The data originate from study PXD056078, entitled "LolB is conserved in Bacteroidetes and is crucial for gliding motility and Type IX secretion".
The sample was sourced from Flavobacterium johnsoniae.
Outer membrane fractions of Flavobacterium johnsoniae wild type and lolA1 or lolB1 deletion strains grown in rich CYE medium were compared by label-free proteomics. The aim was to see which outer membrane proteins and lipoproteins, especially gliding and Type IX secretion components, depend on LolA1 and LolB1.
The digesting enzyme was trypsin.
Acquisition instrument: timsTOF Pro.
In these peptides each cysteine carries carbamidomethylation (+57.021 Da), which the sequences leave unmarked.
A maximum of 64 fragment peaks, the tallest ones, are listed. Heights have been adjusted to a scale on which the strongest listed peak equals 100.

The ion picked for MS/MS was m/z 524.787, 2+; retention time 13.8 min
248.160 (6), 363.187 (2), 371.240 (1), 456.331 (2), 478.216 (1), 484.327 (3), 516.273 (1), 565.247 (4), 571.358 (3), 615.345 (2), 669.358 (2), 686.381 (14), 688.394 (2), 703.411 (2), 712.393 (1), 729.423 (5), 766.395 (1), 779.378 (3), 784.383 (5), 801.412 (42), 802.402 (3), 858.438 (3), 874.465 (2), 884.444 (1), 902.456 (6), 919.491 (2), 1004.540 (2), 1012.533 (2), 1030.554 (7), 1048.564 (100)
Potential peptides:
1. RITISDDTK (confident)
Modifications: none
Bonds covered: 7 of 8
Protein match: TonB-dependent receptor, plug (Fjoh_0150, A5FNN2)
Protein positions: 168-176
Species: Flavobacterium johnsoniae
Residues whose order the peaks leave open: R1-I2
Identified fragments: 248.160 y2+ +TK | 363.187 y3+ +D | 478.216 y4+ +D | 565.247 y5+ +S | 779.378 y7+ +TI | 371.240 b3+ +RIT | 484.327 b4+ +I | 571.358 b5+ +S | 686.381 b6+ +D | 801.412 b7+ +D | 902.456 b8+ +T | 669.358 b6-NH3+ | 784.383 b7-NH3+ | 884.444 b8-H2O+ | 456.331 a4+ | 874.465 a8+ | 516.273 prec-NH3++ | 1048.564 prec+